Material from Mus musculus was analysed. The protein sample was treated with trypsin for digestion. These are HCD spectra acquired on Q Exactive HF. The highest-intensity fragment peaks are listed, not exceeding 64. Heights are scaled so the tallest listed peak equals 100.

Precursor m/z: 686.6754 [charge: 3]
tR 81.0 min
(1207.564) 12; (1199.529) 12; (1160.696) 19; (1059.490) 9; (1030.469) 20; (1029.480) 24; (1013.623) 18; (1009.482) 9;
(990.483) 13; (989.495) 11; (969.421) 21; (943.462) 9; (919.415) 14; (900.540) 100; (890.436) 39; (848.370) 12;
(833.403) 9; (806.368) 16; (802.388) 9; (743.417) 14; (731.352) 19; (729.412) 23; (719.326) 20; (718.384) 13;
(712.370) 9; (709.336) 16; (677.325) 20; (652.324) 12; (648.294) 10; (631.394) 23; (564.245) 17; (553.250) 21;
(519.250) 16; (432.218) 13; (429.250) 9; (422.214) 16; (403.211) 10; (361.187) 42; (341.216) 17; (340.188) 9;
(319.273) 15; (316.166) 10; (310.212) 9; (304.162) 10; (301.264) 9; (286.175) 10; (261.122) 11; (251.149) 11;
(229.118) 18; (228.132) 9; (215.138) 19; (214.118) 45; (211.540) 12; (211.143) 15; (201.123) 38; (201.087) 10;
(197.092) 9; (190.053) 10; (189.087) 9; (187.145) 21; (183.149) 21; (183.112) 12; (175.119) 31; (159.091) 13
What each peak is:
* 201.123 = b2
* 175.119 = y1
* 969.421 = y7
* 677.325 = y5
* 564.245 = y4
* 806.368 = y6
* 183.112 = b2-H2O
* 1199.529 = y9
* 304.162 = y2
Candidates, best first: {"LSVPYLSVTEYEIMEER": 0.99}
Monoisotopic mass: 2057.0027 Da
Precursor error: +0.8 ppm
Share of listed intensity explained: 16%
Bond coverage: 8 of 16
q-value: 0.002
Neutral mass: 2057.004 Da
Order not shown by the fragments: L1-S2, V3-V8, T9-E10, M14-E15
Apparently also in the isolation window: VNFLPEIITLSK, 2+, precursor 687.41. Ions: b2 214.118, b3 361.187, y8 900.540, y9 1013.623, y10 1160.696